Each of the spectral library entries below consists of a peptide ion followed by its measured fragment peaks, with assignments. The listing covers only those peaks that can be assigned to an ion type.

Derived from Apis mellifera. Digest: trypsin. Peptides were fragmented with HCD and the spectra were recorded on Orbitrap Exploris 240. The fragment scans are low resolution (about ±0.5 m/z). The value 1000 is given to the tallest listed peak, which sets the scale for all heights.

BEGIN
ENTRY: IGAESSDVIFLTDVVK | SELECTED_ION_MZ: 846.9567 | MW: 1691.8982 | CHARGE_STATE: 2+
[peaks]
'147.22' '219' <y1>
'171.19' '1000' <b2>
'242.25' '503' <b3>
'246.20' '219' <y2>
'327.22' '202' <y3-18>
'343.29' '174' <a4>
'345.23' '344' <y3>
'371.24' '253' <b4>
'440.23' '101' <b5-18>
'460.34' '248' <y4>
'561.35' '438' <y5>
'660.33' '101' <b7>
'674.47' '292' <y6>
'759.37' '130' <b8>
'821.57' '552' <y7>
'822.53' '259' <y7+i>
'934.66' '394' <y8>
'935.71' '197' <y8+i>
'1033.70' '161' <y9>
'1034.70' '111' <y9+i>
'1148.78' '148' <y10>
'1149.68' '134' <y10+i>
'1235.78' '213' <y11>
'1236.79' '125' <y11+i>
'1322.79' '252' <y12>
'1323.84' '186' <y12+i>
END
Probability: 99%

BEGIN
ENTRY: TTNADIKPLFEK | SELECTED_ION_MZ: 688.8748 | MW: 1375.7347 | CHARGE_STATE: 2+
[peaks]
'120.13' '104' <immonium F>
'129.24' '377' <y1-18>
'147.16' '292' <y1>
'175.20' '468' <a2>
'185.15' '217' <b2-18>
'203.18' '268' <b2>
'276.22' '195' <y2>
'299.23' '126' <b3-18>
'317.24' '128' <b3>
'388.22' '82' <b4>
'423.28' '269' <y3>
'486.33' '127' <b5-17 or y8-18^2>
'503.26' '152' <b5>
'536.31' '70' <y4>
'615.39' '98' <y5-18>
'633.45' '1000' <y5>
'634.44' '294' <y5+i>
'761.56' '228' <y6>
'762.55' '103' <y6+i>
'874.66' '160' <y7>
'875.60' '109' <y7+i>
'989.68' '204' <y8>
'990.70' '95' <y8+i>
'1060.64' '98' <y9>
'1061.75' '68' <y9+i>
'1174.71' '133' <y10>
END
Probability: 99%

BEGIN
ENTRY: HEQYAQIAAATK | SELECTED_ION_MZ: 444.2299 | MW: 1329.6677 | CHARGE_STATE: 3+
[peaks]
'129.23' '392' <y1-18>
'136.15' '1000' <immonium Y>
'147.24' '402' <y1>
'230.22' '217' <y2-18>
'248.22' '509' <y2>
'267.16' '480' <b2>
'301.24' '81' <y3-18>
'315.25' '137' <b5^2>
'319.32' '298' <y3>
'367.27' '132' <a3>
'377.22' '662' <b3-18>
'390.29' '294' <y4>
'391.33' '76' <y4+i>
'395.22' '602' <b3>
'396.20' '162' <b3+i>
'461.34' '460' <y5>
'462.34' '139' <y5+i>
'530.30' '184' <a4>
'558.31' '595' <b4>
'559.30' '264' <b4+i>
'574.42' '228' <y6>
'575.40' '108' <y6+i>
'601.38' '83' <a5>
'629.35' '262' <b5>
'630.33' '99' <b5+i>
'757.43' '169' <b6>
'758.50' '82' <b6+i>
END
Probability: 99%

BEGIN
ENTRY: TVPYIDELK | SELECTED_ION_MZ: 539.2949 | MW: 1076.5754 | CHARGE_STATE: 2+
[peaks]
'129.20' '245' <y1-18>
'136.22' '469' <immonium Y>
'147.20' '186' <y1>
'173.24' '1000' <a2>
'183.19' '83' <b2-18>
'201.17' '219' <b2>
'243.24' '86' <y2-17>
'260.26' '176' <y2>
'371.27' '67' <y3-18>
'389.29' '84' <y3>
'439.30' '119' <y7^2>
'504.33' '144' <y4>
'505.26' '61' <y4+i>
'617.42' '216' <y5>
'780.49' '230' <y6>
'781.50' '87' <y6+i>
'877.47' '161' <y7>
'878.51' '83' <y7+i>
END
Probability: 99%